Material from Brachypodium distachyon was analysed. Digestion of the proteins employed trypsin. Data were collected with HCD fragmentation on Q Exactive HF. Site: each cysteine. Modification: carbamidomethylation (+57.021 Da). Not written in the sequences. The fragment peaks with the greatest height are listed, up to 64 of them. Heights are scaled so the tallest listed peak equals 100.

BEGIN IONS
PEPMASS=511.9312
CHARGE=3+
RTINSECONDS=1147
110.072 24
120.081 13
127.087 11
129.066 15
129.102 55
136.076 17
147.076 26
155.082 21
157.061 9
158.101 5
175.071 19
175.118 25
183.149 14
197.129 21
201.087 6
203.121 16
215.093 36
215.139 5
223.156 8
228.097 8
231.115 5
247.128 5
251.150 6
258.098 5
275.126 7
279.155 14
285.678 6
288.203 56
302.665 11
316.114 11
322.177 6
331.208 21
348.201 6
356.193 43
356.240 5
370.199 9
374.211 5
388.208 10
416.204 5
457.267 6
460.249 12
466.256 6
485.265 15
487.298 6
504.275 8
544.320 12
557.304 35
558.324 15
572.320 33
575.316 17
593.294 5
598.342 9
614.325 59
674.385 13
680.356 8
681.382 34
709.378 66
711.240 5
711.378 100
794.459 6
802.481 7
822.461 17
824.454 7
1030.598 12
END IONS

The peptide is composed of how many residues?
Length: 14 residues.

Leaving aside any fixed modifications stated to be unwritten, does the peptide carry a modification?
Negative.

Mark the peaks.
175.12: y1; 288.20: y2; 504.28: y4; 575.32: y5; 674.39: y6; 802.48: y7; 466.26: y8^2; 680.36: y12^2; 175.07: b2; 557.30: y5-H2O; 279.16: y5-H2O^2; 457.27: y8-H2O^2; 157.06: b2-H2O; 228.10: b3-H2O; 147.08: a2; 316.11: int. AED

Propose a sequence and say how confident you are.
  SSAEDLEKVATDLR (confident, 99%)

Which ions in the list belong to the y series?
y1, y2, y4, y5, y6, y7, y8 and y12.

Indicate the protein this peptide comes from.
5-methyltetrahydropteroyltriglutamate--homocysteine S-methyltransferase (LOC100824461, I1GPV3), residues 29 to 42; it is shared, with other genes numbering 1.

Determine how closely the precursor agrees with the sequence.
Compared with the calculated m/z (511.9300), the error amounts to +2.3 ppm.

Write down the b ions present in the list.
b2.